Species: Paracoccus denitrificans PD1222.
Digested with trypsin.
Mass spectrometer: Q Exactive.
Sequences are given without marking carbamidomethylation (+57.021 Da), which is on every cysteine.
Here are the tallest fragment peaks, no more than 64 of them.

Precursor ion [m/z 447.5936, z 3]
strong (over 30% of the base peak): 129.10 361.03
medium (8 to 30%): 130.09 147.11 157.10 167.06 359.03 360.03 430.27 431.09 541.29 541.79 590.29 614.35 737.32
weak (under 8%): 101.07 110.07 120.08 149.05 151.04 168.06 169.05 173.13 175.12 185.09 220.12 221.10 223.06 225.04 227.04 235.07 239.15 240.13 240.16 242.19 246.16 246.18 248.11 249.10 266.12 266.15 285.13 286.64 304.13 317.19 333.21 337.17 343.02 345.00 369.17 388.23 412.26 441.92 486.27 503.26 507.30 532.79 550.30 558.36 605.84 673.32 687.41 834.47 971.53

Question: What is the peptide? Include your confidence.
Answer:
- LKQHFEKPSVK: 99%

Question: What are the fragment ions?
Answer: y1 (147.11) | y2 (246.18) | y3 (333.21) | y4 (430.27) | y5 (558.36) | y6 (687.41) | y7 (834.47) | y8 (971.53) | y8++ (486.27) | y9++ (550.30) | y10++ (614.35) | b2 (242.19) | b4 (507.30) | y1-H2O (129.10) | y1-NH3 (130.09) | y4-H2O (412.26) | y9-H2O++ (541.29) | y9-NH3++ (541.79) | p-NH3+++ (441.92) | imm Q (101.07) | imm H (110.07) | imm F (120.08)

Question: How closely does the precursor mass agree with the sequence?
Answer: A theoretical m/z of 447.5943 puts the error at -1.7 ppm.